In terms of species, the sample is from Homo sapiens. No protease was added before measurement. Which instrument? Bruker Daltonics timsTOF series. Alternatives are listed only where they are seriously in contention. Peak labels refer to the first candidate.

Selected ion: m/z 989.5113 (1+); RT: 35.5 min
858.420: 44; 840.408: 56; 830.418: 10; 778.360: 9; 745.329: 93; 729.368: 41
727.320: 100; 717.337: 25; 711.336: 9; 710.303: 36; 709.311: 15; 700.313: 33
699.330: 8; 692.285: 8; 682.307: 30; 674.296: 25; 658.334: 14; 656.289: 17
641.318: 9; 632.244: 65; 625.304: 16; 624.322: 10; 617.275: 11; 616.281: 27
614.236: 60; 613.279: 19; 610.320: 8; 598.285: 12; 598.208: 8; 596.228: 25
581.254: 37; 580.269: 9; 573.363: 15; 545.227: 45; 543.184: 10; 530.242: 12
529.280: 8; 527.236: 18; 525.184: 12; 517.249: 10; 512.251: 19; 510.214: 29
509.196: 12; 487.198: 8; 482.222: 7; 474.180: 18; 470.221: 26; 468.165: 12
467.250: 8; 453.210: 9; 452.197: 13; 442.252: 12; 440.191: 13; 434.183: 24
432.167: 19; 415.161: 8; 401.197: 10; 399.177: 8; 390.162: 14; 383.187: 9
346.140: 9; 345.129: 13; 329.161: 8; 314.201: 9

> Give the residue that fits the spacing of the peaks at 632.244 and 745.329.
It works out to 113.085, which fits leucine or isoleucine (L/I) (residue mass 113.084).

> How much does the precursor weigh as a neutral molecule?
With 1.00728 as the proton mass, (m/z − 1.00728) × 1 = 988.504 Da.

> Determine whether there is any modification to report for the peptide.
None.

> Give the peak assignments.
573.363 is y5 | 545.227 is b5 | 632.244 is b6 +S | 745.329 is b7 +L | 858.420 is b8 +I | 614.236 is b6-18 | 727.320 is b7-18 | 840.408 is b8-18 | 717.337 is a7 | 830.418 is a8 | 432.167 is internal SEQS | 474.180 is internal ESEQ

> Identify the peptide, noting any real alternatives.
AESEQSLIL
Estimated confidence: 98%

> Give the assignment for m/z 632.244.
You are looking at b6 at m/z 632.244, which corresponds to the first 6 residues (AESEQS), charge 1+.

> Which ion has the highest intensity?
m/z 727.320 is b7-18: the first 7 residues (AESEQSL), charge 1+ after loss of water.

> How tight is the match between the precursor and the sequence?
Calculated m/z 989.5150 implies an error of -3.7 ppm.